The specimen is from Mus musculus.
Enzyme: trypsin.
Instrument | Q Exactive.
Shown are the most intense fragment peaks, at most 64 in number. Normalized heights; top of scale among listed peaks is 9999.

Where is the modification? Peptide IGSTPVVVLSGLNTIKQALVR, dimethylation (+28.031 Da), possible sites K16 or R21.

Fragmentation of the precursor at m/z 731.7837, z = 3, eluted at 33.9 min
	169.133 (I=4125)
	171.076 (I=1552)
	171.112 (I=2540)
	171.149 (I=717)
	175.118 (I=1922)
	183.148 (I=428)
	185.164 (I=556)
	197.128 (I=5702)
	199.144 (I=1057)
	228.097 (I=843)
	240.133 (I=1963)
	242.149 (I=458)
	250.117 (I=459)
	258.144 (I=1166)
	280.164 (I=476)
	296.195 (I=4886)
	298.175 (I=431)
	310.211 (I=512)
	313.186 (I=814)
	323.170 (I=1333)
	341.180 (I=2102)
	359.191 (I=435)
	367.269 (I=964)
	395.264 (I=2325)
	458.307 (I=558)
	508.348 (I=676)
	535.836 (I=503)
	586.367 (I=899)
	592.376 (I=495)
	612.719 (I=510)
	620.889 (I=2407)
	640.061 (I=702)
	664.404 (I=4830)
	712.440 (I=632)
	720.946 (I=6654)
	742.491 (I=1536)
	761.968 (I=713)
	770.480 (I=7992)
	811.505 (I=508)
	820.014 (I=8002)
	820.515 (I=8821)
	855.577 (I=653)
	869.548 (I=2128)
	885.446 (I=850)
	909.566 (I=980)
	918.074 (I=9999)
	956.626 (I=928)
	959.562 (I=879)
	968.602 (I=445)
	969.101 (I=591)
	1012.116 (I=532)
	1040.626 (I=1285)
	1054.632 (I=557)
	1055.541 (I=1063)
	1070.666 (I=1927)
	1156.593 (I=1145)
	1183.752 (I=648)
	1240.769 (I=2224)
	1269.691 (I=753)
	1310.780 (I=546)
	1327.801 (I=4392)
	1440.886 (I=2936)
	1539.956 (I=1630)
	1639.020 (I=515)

The site is K16: IGSTPVVVLSGLNTIK(+28.03)QALVR. y1 at 175.118, y4 at 458.307 and y5 at 586.367: consistent with K16, not with R21.

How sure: strong, 90%
Ions assigned: 169.13 int PV-CO, 171.11 b2, 171.15 int VV-CO, 175.12 y1, 197.13 int PV, 199.14 int VV, 240.13 b3-H2O, 258.14 b3, 280.16 int TPV-H2O, 296.20 int PVV, 298.18 int TPV, 313.19 int QAL, 341.18 b4-H2O, 359.19 b4, 395.26 int PVVV, 458.31 y4, 508.35 int PVVVL, 535.84 y9++, 586.37 y5, 592.38 y10++, 620.89 y11++, 664.40 y12++, 712.44 y13-NH3++, 720.95 y13++, 742.49 y6, 761.97 y14-NH3++, 770.48 y14++, 811.51 y15-NH3++, 820.01 y15++, 820.52 y15++ 13C, 855.58 y7, 869.55 y16++, 909.57 y17-NH3++, 918.07 y17++, 956.63 y8, 968.60 y18++, 969.10 y18++ 13C, 1012.12 y19++, 1040.63 y20++, 1070.67 y9, 1183.75 y10, 1240.77 y11, 1310.78 y12-NH3, 1327.80 y12, 1440.89 y13, 1539.96 y14, 1639.02 y15